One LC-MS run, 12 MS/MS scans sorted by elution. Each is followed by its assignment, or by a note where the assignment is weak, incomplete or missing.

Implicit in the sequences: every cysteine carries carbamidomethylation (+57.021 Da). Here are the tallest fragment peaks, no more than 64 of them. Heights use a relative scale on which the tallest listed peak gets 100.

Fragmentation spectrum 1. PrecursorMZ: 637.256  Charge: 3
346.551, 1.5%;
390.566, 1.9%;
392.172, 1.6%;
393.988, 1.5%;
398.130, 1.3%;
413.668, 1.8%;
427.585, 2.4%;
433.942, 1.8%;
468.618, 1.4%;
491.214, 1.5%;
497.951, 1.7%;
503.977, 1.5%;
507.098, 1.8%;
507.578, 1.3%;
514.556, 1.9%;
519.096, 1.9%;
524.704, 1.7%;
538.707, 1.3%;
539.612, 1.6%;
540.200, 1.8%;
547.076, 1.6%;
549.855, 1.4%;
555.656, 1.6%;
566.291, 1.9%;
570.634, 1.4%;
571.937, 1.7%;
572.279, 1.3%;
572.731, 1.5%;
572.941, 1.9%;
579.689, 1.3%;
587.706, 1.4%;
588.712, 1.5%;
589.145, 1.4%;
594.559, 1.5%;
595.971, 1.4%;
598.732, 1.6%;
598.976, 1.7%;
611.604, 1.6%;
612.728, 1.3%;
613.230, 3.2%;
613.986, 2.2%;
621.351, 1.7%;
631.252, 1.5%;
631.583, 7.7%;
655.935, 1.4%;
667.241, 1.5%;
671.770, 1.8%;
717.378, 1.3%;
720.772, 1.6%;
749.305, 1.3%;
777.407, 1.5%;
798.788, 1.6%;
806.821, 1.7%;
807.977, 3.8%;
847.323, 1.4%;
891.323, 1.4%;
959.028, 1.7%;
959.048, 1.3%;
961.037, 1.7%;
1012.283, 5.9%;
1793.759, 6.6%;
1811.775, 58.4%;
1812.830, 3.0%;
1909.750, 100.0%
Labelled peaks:
parent 1909.750
parent-NH3(3+) 631.583
y14-H3PO4(2+) 806.821
b13-H3PO4(2+) 720.772
y15(3+) 594.559
parent-H2O(3+) 631.252
y15(2+) 891.323
b11-H3PO4(2+) 612.728
y13-H3PO4(2+) 749.305
y6 717.378
b7-H3PO4(2+) 398.130
Peptide matches:
1) KADS[Phospho]DS[Phospho]EDKGEESKPK, leaning
2) KADS[Phospho]DSEDKGEES[Phospho]KPK, doubtful
The site of the modification is ambiguous.
Precursor neutral mass: 1908.746 Da

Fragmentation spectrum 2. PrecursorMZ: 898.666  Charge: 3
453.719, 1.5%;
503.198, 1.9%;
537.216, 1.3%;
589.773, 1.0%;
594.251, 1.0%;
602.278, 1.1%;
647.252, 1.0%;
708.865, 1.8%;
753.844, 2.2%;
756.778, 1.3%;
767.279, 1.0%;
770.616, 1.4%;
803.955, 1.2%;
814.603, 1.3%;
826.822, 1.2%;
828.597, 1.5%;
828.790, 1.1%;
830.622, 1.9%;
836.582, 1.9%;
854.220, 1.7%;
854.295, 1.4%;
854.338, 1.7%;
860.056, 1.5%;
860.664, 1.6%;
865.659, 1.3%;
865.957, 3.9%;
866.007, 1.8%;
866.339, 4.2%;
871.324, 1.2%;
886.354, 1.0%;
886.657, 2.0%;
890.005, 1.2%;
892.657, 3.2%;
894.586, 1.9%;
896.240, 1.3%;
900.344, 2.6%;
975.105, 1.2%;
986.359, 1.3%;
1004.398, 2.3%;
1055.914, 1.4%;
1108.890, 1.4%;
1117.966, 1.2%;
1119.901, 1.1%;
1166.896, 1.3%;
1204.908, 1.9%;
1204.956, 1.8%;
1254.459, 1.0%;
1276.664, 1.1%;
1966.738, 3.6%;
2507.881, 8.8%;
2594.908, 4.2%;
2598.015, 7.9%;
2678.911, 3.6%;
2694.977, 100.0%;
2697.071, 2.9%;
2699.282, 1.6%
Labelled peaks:
y22 2507.881
y23 2594.908
parent-H3PO4(3+)+i 866.339
y17 1966.738
parent-H2O(3+) 892.657
y8 1004.398
parent-H3PO4(3+) 866.007
y8-H3PO4(2+) 453.719
y19-H2O(2+) 1108.890
y9-H2O(2+) 537.216
y20-NH3(2+) 1166.896
y14(2+) 826.822
y11(2+) 647.252
y22(2+) 1254.459
y16-H3PO4(2+) 886.354
y13-H2O(2+) 767.279
Peptide matches:
1) VSTGDTS[Phospho]PCGTEEDSSPAS[Phospho]PMHER, tentative
2) VST[Phospho]GDTSPCGTEEDSSPAS[Phospho]PMHER, doubtful
3) VSTGDT[Phospho]SPCGTEEDSSPAS[Phospho]PMHER, doubtful
4) VS[Phospho]TGDTSPCGTEEDSSPAS[Phospho]PMHER, doubtful
The site of the modification is ambiguous.
Precursor neutral mass: 2692.976 Da

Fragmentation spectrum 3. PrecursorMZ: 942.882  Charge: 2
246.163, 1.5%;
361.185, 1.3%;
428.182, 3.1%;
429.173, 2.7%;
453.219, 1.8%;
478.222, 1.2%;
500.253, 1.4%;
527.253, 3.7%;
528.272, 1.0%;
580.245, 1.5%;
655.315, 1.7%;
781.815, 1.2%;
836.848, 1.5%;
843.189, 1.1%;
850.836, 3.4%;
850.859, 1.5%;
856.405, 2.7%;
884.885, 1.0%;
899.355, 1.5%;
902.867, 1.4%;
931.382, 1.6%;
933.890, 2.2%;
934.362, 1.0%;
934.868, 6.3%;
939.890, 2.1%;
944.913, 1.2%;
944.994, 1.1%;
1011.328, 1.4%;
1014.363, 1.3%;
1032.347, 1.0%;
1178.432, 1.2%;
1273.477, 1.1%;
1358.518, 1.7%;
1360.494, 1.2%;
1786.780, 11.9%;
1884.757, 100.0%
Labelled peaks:
parent 1884.757
b5 527.253
y14(2+) 850.836
b4 428.182
b8 856.405
parent-H2O(2+) 933.890
y11 1358.518
y8-H3PO4 931.382
y15(2+) 899.355
y8-H2O 1011.328
y3 361.185
parent-NH3(2+) 934.362
Peptide matches:
1) SPNEVSLEQES[Phospho]EDDAR, fairly confident
Formula: C71H114N21O37P
Precursor neutral mass: 1883.749 Da

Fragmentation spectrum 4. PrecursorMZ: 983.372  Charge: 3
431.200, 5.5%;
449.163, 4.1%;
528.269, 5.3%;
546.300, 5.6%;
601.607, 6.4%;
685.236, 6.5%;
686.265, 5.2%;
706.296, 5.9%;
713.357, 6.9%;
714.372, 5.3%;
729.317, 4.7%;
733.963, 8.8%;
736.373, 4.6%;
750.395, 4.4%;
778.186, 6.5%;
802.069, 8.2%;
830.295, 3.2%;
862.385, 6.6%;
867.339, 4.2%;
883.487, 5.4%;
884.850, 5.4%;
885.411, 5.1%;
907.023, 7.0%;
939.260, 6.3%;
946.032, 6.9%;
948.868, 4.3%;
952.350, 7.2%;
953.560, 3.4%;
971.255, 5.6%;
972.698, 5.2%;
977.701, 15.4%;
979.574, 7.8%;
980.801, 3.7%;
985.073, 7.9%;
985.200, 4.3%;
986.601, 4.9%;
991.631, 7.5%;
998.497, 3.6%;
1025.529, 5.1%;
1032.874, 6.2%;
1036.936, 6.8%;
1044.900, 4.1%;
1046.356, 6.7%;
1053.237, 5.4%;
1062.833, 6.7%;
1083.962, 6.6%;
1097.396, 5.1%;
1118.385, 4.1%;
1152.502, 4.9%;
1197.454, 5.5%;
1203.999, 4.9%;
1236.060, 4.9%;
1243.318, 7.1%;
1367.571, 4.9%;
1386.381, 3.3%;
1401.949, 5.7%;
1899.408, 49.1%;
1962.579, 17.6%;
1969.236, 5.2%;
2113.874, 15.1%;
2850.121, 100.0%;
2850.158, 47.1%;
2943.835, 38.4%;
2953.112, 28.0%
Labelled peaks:
parent-NH3(3+) 977.701
y6 713.357
b6 685.236
y15(2+) 884.850
y16(2+) 948.868
b8-H3PO4 867.339
b19(2+) 1118.385
y9 998.497
Peptide matches:
1) DDSTHES[Phospho]LSQESES[Phospho]EEDGIHVDSQK, doubtful
2) DDSTHES[Phospho]LSQES[Phospho]ESEEDGIHVDSQK, doubtful
3) DDSTHESLS[Phospho]QESES[Phospho]EEDGIHVDSQK, doubtful
4) DDSTHESLS[Phospho]QES[Phospho]ESEEDGIHVDSQK, doubtful
The site of the modification is ambiguous.
Precursor neutral mass: 2947.094 Da

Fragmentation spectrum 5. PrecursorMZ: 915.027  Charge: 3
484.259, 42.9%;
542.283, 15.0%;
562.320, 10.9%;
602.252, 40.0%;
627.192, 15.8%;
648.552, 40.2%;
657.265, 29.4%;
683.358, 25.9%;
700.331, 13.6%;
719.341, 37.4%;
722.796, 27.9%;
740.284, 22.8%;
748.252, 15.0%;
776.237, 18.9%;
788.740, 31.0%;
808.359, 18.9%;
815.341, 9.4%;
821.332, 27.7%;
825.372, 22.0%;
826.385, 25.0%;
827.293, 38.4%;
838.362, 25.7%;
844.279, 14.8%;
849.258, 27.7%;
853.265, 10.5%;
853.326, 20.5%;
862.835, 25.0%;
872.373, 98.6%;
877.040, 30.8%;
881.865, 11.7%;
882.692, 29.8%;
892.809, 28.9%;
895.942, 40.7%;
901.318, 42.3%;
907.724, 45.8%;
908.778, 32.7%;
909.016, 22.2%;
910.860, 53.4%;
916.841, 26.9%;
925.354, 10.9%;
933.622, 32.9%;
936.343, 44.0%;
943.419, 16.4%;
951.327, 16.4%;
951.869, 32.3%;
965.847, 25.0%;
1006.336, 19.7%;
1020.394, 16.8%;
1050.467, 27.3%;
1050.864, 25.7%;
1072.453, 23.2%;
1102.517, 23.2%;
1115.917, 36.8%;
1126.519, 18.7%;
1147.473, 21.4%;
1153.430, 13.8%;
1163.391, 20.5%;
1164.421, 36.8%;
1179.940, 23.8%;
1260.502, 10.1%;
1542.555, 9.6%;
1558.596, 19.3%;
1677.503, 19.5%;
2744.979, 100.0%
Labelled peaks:
y8 872.373
y16(2+) 910.860
y4 484.259
y11(2+) 602.252
y10 1072.453
y13(2+) 740.284
parent-H2O(3+) 909.016
b8-H3PO4 825.372
y15-H2O(2+) 853.326
b9 1020.394
y9 943.419
y6 700.331
y7 815.341
Peptide matches:
1) AGEQQLS[Phospho]EPEDM[Oxidation]EMEAGDTDDPPR, leaning
2) AGEQQLS[Phospho]EPEDMEM[Oxidation]EAGDTDDPPR, doubtful
The site of the modification is ambiguous.
Precursor neutral mass: 2742.059 Da

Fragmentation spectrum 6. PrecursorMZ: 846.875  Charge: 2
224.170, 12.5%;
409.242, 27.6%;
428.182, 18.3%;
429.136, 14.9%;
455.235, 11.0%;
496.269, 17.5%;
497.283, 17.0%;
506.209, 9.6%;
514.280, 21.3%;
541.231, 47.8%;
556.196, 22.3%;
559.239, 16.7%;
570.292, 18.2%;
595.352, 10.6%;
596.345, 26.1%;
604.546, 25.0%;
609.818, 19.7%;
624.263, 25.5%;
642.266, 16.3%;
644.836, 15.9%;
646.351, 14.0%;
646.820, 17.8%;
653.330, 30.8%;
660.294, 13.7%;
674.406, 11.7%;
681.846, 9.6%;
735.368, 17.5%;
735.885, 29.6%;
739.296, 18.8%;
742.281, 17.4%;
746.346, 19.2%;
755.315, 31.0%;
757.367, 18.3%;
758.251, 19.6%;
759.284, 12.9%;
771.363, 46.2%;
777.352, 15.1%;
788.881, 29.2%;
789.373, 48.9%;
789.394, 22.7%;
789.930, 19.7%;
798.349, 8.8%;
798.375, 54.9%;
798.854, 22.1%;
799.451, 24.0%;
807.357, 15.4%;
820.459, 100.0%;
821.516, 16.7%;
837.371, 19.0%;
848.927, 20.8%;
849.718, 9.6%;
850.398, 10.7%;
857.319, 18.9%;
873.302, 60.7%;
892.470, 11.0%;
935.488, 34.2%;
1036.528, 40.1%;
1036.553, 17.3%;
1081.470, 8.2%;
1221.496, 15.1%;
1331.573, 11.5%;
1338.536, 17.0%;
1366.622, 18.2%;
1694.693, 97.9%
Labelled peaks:
y7 820.459
b8 873.302
y14(2+) 789.373
y9 1036.528
y8 935.488
y12-H3PO4(2+) 653.330
y3 409.242
y11-H3PO4(2+) 609.818
b7 758.251
y4 496.269
b6-H3PO4 559.239
b7-H3PO4 660.294
y5 595.352
Peptide matches:
1) DSSSS[Phospho]LTDPQVSYVK, tentative
2) DSSS[Phospho]SLTDPQVSYVK, doubtful
3) DS[Phospho]SSSLTDPQVSYVK, doubtful
4) DSS[Phospho]SSLTDPQVSYVK, doubtful
The site of the modification is ambiguous.
Precursor neutral mass: 1691.735 Da

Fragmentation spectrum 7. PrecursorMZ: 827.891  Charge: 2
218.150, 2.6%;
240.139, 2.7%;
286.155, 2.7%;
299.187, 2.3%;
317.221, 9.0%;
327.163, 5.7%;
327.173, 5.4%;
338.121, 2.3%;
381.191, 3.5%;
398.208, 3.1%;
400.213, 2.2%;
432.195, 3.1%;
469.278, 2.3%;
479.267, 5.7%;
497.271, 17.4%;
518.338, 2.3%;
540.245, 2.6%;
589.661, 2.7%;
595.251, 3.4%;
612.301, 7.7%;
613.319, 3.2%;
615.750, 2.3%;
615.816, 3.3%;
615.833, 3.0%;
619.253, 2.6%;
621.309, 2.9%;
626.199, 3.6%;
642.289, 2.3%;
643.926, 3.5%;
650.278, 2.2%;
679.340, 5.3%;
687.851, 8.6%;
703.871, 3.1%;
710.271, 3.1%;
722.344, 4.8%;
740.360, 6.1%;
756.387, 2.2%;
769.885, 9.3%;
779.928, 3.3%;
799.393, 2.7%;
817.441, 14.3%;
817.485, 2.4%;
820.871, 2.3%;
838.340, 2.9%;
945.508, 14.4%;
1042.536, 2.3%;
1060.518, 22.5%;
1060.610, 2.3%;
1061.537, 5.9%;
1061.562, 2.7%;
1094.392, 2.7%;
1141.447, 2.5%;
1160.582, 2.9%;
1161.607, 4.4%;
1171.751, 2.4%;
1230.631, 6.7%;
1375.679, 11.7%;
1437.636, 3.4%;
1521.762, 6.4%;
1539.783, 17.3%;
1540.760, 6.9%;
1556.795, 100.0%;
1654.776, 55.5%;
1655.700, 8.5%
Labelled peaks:
parent 1654.776
y10 1060.518
b6-H3PO4 497.271
y9 945.508
y8 817.441
y3 317.221
y14(2+) 687.851
b7-H3PO4 612.301
y12 1230.631
b8-H3PO4 740.360
b4-H3PO4 327.163
y14-NH3(2+) 679.340
b6 595.251
b14 1437.636
y12(2+) 615.816
b5-H3PO4 398.208
b7 710.271
b8 838.340
y2 218.150
y10-H2O 1042.536
y8-H2O(2+) 400.213
Peptide matches:
1) S[Phospho]IGSAVDQGNESIVAK, fairly confident
Formula: C65H112N19O29P
Precursor neutral mass: 1653.767 Da

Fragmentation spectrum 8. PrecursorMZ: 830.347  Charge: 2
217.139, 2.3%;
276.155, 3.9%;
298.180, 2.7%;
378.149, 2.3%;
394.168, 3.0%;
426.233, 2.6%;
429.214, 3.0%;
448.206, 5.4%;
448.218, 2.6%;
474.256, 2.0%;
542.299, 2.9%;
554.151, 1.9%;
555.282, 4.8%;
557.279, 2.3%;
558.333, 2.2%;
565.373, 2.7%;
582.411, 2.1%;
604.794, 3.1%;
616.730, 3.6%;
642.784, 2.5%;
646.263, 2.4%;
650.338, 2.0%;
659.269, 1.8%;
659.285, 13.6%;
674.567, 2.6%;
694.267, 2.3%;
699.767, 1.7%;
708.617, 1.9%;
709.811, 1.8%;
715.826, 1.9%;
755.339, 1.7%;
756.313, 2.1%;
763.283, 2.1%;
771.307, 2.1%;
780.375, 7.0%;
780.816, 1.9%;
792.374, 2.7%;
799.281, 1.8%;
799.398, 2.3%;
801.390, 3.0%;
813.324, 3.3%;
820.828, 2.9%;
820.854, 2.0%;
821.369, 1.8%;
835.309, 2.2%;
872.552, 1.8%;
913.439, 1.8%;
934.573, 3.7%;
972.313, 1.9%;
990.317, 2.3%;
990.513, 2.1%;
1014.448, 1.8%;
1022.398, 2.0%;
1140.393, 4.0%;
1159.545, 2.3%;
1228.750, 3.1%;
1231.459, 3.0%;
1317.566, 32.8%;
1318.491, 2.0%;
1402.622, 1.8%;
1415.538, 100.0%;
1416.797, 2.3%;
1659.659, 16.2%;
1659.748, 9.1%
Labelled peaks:
y12 1415.538
y12-H3PO4 1317.566
parent 1659.659
y12-H3PO4(2+) 659.285
y4 448.206
y2 276.155
b4 429.214
y10 1231.459
b5 542.299
int(PSLQ) 426.233
y6 694.267
b7 799.398
a2 217.139
y8 990.317
y13-NH3(2+) 756.313
y7-H3PO4 763.283
y11 1318.491
y13-H3PO4(2+) 715.826
y8-H2O 972.313
y12-NH3(2+) 699.767
Peptide matches:
1) MLPSLQES[Phospho]MDGDEK, fairly confident
Formula: C64H107N16O29PS2
Precursor neutral mass: 1658.679 Da

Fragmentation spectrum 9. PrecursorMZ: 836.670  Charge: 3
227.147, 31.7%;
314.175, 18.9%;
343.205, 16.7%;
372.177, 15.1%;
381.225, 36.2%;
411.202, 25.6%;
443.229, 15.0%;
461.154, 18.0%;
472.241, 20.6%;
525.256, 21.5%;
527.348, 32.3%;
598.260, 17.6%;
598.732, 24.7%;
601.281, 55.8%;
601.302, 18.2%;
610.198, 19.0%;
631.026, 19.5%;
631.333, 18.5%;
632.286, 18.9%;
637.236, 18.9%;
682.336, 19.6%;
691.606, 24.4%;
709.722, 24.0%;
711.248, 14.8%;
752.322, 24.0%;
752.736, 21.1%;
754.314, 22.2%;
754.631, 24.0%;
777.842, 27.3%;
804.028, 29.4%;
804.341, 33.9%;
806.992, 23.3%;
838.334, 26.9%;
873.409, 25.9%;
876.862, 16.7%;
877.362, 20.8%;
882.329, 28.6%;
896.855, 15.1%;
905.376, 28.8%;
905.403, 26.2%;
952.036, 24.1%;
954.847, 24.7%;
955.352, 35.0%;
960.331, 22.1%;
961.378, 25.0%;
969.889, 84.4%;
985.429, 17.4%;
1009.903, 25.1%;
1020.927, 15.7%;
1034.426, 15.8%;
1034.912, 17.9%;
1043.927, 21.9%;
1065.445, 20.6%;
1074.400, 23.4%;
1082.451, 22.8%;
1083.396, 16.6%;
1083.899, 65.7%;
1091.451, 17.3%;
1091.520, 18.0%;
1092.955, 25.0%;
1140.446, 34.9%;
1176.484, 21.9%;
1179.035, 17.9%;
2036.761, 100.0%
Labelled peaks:
y17 2036.761
y17-H3PO4(2+) 969.889
b6 601.281
y16-H3PO4(2+) 905.376
y14(2+) 882.329
y18-H2O(2+) 1074.400
y15-H3PO4(2+)+i 877.362
b5 472.241
y9(2+) 598.260
y15-H3PO4(2+) 876.862
y18(2+) 1083.396
y18-H3PO4(2+) 1034.426
int(LEE) 372.177
y5 711.248
Peptide matches:
1) ASALEEGSSDAS[Phospho]QELEIS[Phospho]EHMK, doubtful
2) ASALEEGSS[Phospho]DAS[Phospho]QELEISEHMK, doubtful
3) ASALEEGSS[Phospho]DASQELEIS[Phospho]EHMK, doubtful
4) ASALEEGS[Phospho]SDAS[Phospho]QELEISEHMK, doubtful
The site of the modification is ambiguous.
Precursor neutral mass: 2506.988 Da

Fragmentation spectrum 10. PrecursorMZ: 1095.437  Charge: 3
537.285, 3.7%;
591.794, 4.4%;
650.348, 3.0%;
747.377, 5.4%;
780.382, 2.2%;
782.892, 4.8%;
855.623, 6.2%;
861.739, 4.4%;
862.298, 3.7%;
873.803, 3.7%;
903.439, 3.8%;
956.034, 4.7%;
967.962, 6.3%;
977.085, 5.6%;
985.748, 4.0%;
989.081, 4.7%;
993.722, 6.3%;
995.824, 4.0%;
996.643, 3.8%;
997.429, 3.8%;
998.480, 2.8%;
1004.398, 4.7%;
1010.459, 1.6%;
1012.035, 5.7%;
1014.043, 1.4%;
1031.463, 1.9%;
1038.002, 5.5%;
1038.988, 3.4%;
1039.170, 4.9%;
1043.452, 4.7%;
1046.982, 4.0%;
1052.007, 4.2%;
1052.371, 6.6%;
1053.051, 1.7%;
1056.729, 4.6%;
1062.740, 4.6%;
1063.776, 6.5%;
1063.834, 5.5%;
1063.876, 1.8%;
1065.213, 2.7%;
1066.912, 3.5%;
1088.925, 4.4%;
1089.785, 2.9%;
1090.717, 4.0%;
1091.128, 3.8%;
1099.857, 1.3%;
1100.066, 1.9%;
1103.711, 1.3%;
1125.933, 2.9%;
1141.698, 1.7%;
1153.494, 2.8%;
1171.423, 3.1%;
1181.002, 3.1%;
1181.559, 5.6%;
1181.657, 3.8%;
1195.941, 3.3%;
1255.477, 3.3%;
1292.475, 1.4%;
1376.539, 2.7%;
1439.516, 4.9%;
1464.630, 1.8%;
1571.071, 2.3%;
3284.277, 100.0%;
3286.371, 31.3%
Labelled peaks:
parent 3284.277
b18(2+) 1052.371
y10 1181.559
y19-H3PO4(2+) 1088.925
b17(2+) 995.824
b15(2+) 873.803
b21-NH3(2+) 1171.423
y5 650.348
b9 1010.459
Peptide matches:
1) VLSGNCNHQEGTS[Phospho]S[Phospho]DDELPSAEM[Oxidation]IDFQK, doubtful
2) VLSGNCNHQEGT[Phospho]S[Phospho]SDDELPSAEM[Oxidation]IDFQK, doubtful
3) VLSGNCNHQEGT[Phospho]SS[Phospho]DDELPSAEM[Oxidation]IDFQK, doubtful
4) VLS[Phospho]GNCNHQEGTSS[Phospho]DDELPSAEM[Oxidation]IDFQK, doubtful
The site of the modification is ambiguous.
Precursor neutral mass: 3283.289 Da

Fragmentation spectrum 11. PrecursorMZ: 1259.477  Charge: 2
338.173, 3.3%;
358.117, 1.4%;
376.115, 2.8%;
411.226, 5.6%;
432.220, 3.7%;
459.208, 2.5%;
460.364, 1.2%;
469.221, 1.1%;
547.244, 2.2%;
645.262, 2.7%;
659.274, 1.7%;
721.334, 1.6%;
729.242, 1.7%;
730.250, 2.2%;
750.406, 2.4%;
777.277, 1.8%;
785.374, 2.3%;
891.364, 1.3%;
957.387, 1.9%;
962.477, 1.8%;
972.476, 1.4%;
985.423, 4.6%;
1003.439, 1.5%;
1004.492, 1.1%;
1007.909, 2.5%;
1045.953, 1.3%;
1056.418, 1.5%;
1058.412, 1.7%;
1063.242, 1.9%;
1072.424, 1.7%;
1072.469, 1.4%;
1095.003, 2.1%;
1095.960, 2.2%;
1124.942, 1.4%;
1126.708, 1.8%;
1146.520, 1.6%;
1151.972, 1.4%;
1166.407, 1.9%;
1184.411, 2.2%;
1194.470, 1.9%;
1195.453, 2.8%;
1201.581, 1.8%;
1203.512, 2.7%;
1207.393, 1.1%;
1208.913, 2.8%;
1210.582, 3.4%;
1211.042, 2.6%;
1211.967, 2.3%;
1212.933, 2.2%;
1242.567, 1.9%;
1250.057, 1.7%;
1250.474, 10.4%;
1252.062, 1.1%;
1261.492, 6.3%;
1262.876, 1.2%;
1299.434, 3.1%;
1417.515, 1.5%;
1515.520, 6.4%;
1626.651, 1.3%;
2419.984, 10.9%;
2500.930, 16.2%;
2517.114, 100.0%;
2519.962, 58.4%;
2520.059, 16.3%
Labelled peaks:
parent-H2O(2+) 1250.474
y11 1515.520
b9-H2O 985.423
y9 1299.434
b3 376.115
y8 1184.411
y7-H3PO4 957.387
y8-H2O 1166.407
y5 729.242
b9 1003.439
y11-H3PO4 1417.515
b10-H2O 1072.469
b14 1626.651
Peptide matches:
1) EMDESLANLSEDEYYS[Phospho]EEER, fairly confident
Formula: C100H149N24O48PS
Precursor neutral mass: 2516.939 Da

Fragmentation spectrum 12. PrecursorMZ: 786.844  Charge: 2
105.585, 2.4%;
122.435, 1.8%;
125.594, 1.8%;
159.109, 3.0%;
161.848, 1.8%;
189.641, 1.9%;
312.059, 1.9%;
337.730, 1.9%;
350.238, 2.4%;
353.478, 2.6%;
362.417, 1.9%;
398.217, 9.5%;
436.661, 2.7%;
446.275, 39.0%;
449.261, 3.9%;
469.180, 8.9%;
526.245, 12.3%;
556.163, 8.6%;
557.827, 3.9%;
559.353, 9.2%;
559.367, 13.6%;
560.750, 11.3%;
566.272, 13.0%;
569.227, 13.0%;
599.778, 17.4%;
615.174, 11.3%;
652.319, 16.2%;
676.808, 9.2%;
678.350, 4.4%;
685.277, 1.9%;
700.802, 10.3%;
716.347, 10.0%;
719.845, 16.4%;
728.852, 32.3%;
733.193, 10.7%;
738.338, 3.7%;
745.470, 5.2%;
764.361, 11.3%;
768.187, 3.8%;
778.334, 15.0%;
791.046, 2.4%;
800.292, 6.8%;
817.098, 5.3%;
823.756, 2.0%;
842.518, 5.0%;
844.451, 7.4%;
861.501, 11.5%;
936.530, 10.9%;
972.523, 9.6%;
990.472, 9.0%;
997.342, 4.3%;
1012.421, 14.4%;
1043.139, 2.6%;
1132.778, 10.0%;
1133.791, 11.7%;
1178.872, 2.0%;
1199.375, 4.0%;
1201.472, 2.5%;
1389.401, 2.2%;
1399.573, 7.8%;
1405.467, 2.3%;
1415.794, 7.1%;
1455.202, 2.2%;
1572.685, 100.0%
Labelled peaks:
parent 1572.685
y4 446.275
parent-NH3(2+) 778.334
y12(2+) 700.802
y5 559.353
y7 745.470
Peptide matches:
1) ATS[Phospho]DEEDSVLSIAR, tentative
2) ATSDEEDS[Phospho]VLSIAR, doubtful
3) AT[Phospho]SDEEDSVLSIAR, doubtful
The site of the modification is ambiguous.
Precursor neutral mass: 1571.673 Da

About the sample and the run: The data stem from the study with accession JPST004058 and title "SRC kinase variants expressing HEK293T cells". The sample was sourced from Homo sapiens. Recorded for this sample: strain: HEK293T; material: cell lysate; extract: TiO2 phosphopeptide enrichment; genotype: GFP only (control). The proteins were cleaved with trypsin.